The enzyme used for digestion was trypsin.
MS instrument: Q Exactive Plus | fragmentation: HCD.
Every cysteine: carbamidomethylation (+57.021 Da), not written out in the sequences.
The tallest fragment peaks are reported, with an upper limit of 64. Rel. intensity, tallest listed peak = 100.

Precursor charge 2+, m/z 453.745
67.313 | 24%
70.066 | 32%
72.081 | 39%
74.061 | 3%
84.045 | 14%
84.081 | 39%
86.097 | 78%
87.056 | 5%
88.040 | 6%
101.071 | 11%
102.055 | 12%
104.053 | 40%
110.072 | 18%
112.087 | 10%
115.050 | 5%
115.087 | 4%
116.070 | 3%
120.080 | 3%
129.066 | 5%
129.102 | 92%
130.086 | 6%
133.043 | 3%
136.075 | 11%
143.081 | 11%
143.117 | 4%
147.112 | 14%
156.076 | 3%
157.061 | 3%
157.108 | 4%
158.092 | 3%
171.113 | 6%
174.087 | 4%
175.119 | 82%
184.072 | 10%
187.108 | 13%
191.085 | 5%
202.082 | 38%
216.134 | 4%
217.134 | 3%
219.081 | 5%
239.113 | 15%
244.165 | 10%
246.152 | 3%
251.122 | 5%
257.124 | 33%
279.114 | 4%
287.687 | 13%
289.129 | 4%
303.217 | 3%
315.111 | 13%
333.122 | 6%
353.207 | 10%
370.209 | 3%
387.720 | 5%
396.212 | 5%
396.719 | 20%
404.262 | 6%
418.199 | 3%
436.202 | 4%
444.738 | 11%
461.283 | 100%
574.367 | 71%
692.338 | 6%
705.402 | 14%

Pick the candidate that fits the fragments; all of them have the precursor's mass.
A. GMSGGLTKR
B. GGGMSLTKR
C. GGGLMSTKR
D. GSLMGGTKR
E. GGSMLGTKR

E fits best.

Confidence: 0.99
Annotation: 461.283 -> y4; 175.119 -> y1; 86.097 -> L/I immonium; 574.367 -> y5; 104.053 -> M immonium; 84.081 -> K-NH3 immonium; 202.082 -> b3; 396.719 -> y7 2+; 705.402 -> y6; 287.687 -> y5 2+; 315.111 -> b4-H2O; 444.738 -> prec-H2O 2+; 353.207 -> y6 2+; 112.087 -> R-NH3 immonium; 184.072 -> b3-H2O; 333.122 -> b4; 171.113 -> internal LG; 404.262 -> y3; 115.050 -> b2; 87.056 -> a2; 219.081 -> internal SM; 387.720 -> y7-H2O 2+; 191.085 -> internal SM-CO; 174.087 -> a3; 157.108 -> y1-H2O; 143.117 -> internal LG-CO; 303.217 -> y2; 158.092 -> y1-NH3; 74.061 -> T immonium